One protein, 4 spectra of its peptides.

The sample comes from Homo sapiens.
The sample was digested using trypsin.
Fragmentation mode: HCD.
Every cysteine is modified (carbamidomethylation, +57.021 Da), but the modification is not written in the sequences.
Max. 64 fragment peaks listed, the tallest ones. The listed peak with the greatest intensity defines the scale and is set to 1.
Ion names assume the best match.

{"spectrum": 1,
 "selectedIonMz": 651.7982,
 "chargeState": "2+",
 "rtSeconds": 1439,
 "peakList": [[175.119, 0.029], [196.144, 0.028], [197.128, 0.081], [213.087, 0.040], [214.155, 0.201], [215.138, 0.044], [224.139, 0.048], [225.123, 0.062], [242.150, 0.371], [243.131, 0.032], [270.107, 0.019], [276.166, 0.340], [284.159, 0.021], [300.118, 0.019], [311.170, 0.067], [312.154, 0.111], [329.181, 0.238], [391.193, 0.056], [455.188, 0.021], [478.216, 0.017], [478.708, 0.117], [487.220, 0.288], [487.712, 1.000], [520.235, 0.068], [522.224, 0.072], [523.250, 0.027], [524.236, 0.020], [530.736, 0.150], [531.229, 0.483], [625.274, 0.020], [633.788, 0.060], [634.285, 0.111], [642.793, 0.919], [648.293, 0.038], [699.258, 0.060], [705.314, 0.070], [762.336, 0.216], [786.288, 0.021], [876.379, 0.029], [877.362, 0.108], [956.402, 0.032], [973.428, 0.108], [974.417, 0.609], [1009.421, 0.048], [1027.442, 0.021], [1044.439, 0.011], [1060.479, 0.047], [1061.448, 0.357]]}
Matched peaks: 175.119 = y1 +R, 276.166 = y2 +T, 391.193 = y3 +D, 520.235 = y4 +E, 648.293 = y5 +Q, 705.314 = y6 +G, 762.336 = y7 +G, 877.362 = y8 +N(+0.98), 974.417 = y9 +P, 487.712 = y9++, 1061.448 = y10 +S, 531.229 = y10++, 242.150 = b2 +QL, 329.181 = b3 +S, 956.402 = y9-H2O, 478.708 = y9-H2O++, 522.224 = y10-H2O++, 224.139 = b2-H2O, 225.123 = b2-NH3, 311.170 = b3-H2O, 312.154 = b3-NH3, 523.250 = b5-H2O, 524.236 = b5-NH3, 1009.421 = b10-H2O, 214.155 = a2, 642.793 = precursor-H2O++, 213.087 = internal PN(+0.98), 270.107 = internal PN(+0.98)G, 300.118 = internal SPN(+0.98), 455.188 = internal PN(+0.98)GGQ
Leading candidate: QLSPN(+0.98)GGQEDTR
Match confidence: secure

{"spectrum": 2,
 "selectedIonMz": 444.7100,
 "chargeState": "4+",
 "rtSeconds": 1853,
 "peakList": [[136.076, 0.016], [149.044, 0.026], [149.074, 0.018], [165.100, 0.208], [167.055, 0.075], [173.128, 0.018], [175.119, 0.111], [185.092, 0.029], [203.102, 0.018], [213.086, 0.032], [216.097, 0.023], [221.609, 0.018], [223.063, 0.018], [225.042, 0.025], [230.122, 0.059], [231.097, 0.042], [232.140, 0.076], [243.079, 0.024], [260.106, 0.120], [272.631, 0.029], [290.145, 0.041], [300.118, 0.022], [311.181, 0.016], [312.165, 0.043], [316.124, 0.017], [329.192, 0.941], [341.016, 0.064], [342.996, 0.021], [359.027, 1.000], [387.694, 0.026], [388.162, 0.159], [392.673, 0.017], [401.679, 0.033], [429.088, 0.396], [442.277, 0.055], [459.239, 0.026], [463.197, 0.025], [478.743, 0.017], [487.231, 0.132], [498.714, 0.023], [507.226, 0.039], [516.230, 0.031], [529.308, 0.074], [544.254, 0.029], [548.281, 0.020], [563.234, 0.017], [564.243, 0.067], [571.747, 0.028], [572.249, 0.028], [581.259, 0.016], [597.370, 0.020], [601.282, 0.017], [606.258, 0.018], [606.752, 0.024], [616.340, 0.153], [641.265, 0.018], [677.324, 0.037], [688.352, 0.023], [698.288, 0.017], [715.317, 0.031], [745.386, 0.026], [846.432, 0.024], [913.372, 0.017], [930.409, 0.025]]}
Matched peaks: 175.119 = y1 +R, 232.140 = y2 +G, 329.192 = y3 +P, 165.100 = y3++, 442.277 = y4 +L, 529.308 = y5 +S, 616.340 = y6 +S, 745.386 = y7 +E, 846.432 = y8 +T, 260.106 = b2 +MQ, 388.162 = b3 +Q, 487.231 = b4 +V, 544.254 = b5 +G, 715.317 = b7 +GN, 930.409 = b9 +SQ, 311.181 = y3-H2O, 312.165 = y3-NH3, 478.743 = y9-H2O++, 243.079 = b2-NH3, 698.288 = b7-NH3, 459.239 = a4, 203.102 = internal TE-CO, 213.086 = internal TE-H2O, 216.097 = internal SQ, 231.097 = internal TE, 316.124 = internal GGNS
Leading candidate: MQQVGGNSQTESSLPGR
Match confidence: probable

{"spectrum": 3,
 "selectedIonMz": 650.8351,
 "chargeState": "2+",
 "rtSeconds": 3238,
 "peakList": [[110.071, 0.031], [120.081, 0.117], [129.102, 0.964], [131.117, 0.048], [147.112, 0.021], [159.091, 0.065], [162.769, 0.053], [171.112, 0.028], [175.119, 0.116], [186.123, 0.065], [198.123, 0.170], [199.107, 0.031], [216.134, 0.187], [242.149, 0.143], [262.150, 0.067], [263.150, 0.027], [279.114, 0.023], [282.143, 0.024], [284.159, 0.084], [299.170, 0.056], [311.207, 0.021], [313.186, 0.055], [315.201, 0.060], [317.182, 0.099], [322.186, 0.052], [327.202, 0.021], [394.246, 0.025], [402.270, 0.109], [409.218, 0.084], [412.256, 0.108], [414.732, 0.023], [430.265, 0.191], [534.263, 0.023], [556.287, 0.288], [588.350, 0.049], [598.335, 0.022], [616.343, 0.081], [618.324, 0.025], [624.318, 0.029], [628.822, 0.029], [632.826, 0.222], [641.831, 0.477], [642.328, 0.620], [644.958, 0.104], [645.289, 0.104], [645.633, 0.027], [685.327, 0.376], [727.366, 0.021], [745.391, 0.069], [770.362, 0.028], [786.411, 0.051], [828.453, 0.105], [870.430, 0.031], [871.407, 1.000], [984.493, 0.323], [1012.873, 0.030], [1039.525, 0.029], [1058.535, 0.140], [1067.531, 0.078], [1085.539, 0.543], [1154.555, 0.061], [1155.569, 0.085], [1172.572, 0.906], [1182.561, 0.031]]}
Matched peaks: 175.119 = y1 +R, 262.150 = y2 +S, 409.218 = y3 +F, 556.287 = y4 +F, 685.327 = y5 +Q(+0.98), 871.407 = y6 +W, 984.493 = y7 +I, 1085.539 = y8 +T, 1172.572 = y9 +S, 216.134 = b2 +KS, 317.182 = b3 +T, 430.265 = b4 +I, 616.343 = b5 +W, 745.391 = b6 +Q(+0.98), 1039.525 = b8 +FF, 1067.531 = y8-H2O, 534.263 = y8-H2O++, 1154.555 = y9-H2O, 198.123 = b2-H2O, 199.107 = b2-NH3, 299.170 = b3-H2O, 412.256 = b4-H2O, 598.335 = b5-H2O, 402.270 = a4, 588.350 = a5, 641.831 = precursor-H2O++, 642.328 = precursor-NH3++, 120.081 = F immonium, 159.091 = W immonium
Leading candidate: KSTIWQ(+0.98)FFSR
Match confidence: secure

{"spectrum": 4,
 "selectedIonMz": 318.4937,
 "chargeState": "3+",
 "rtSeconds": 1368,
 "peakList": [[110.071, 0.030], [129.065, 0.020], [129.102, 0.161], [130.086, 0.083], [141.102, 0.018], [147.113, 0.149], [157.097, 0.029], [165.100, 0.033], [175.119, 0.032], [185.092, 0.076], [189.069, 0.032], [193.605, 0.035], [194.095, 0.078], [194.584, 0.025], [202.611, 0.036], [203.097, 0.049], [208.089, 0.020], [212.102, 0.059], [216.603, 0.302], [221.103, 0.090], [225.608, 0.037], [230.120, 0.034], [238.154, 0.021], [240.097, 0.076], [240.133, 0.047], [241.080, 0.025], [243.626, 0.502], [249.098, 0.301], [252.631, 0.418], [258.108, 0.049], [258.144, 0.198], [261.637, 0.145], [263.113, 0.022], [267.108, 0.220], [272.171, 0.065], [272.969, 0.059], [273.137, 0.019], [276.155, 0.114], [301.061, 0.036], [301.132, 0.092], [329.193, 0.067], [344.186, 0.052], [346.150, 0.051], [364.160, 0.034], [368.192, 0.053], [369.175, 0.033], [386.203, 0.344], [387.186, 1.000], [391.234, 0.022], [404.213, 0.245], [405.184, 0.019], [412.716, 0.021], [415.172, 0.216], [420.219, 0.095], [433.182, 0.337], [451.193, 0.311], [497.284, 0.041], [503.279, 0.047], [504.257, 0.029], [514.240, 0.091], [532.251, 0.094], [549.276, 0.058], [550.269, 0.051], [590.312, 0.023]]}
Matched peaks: 147.113 = y1 +K, 276.155 = y2 +E, 404.213 = y3 +Q, 202.611 = y3++, 503.279 = y4 +V, 590.312 = y5 +S, 344.186 = y6++ +P, 412.716 = y7++ +H, 267.108 = b2 +EH, 364.160 = b3 +P, 451.193 = b4 +S, 129.102 = y1-H2O, 130.086 = y1-NH3, 258.144 = y2-H2O, 386.203 = y3-H2O, 387.186 = y3-NH3, 193.605 = y3-H2O++, 194.095 = y3-NH3++, 249.098 = b2-H2O, 346.150 = b3-H2O, 433.182 = b4-H2O, 532.251 = b5-H2O, 157.097 = internal PS-CO, 185.092 = internal PS, 240.097 = internal QE-H2O, 258.108 = internal QE, 110.071 = H immonium
Leading candidate: EHPSVQEK
Match confidence: secure

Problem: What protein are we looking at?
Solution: C-Jun-amino-terminal kinase-interacting protein 3 (MAPK8IP3, Q9UPT6).

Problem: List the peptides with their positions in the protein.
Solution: MQQVGGNSQTESSLPGR (184-200), EHPSVQEK (560-567), KSTIWQFFSR (569-578), QLSPNGGQEDTR (674-685).

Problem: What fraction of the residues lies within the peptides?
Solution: A total of 47 of 1336 residues (4%).